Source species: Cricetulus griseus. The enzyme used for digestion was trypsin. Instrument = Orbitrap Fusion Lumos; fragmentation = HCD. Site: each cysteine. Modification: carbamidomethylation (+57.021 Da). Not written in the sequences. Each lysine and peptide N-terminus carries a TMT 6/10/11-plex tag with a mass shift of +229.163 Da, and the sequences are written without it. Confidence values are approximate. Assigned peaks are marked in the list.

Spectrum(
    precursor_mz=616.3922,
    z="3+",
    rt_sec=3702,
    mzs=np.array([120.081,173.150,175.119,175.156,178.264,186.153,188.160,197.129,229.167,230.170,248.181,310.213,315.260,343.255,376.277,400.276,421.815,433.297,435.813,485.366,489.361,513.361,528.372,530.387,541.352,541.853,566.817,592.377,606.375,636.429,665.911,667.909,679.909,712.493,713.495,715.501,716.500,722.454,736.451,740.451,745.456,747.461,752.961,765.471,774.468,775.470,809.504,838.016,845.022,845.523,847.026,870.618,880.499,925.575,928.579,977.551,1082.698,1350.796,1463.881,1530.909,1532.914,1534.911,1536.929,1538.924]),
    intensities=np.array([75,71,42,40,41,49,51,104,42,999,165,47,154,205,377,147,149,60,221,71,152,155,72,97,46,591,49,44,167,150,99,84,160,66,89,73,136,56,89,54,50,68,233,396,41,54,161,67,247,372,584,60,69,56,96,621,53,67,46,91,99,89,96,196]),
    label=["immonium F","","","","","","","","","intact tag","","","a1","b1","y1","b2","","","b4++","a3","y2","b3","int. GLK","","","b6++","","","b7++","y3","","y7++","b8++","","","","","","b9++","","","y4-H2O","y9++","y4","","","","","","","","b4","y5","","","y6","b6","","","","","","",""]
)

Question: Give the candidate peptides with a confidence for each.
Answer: LGLKPDEFIK - 0.99

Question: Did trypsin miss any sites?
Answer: The peptide contains none.

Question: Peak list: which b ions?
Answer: b1, b2, b3, b4, b6, b7, b8 and b9.